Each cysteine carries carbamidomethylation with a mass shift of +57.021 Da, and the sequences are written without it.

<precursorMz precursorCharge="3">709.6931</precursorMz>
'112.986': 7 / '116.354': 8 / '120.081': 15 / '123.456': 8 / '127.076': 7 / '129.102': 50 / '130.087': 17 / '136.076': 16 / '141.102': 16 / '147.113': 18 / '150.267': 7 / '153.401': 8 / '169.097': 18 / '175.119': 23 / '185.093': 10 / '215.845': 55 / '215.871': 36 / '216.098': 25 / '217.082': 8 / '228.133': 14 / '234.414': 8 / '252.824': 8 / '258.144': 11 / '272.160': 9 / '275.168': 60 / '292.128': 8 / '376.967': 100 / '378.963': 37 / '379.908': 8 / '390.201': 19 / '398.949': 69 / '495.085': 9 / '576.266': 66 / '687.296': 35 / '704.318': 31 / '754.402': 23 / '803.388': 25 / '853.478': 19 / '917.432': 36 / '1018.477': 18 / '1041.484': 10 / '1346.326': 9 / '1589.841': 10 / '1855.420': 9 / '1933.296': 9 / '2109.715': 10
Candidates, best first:
1. APISNLTGVQGATNVQGEDQK	0.99
Precursor error: -1.4 ppm | Matched intensity: 50% | Backbone bonds with an ion: 11 of 20 | Protein: Fructose-1,6-bisphosphatase, chloroplastic (LOC100840857, A0A2K2DTT5) | Residues: 174-194 | Residues whose order the peaks leave open: A1-P2, I3-G8, Q10-A12, G17-E18
Fragment ions:
mz,ion
576.266,y(5)
275.168,y(2)
129.102,y(1)-H2O
917.432,y(8)
687.296,y(6)-NH3
704.318,y(6)
216.098,int. TN
803.388,y(7)
754.402,b(8)
390.201,y(3)
853.478,b(9)
1018.477,y(9)
147.113,y(1)
169.097,b(2)
130.087,y(1)-NH3
141.102,a(2)
228.133,int. NL
258.144,y(2)-NH3
272.160,int. LTG

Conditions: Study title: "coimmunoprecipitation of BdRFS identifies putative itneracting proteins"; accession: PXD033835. Species sampled: Brachypodium distachyon. Sample conditions: material: leaf; health: healthy; extract: co-immunoprecipitation eluate, in-gel trypsin digest. Protease for the digest: trypsin. These spectra were measured on Q Exactive HF. These are deconvoluted peaks, so an ion of higher charge, the precursor included, can appear at its 1+ m/z.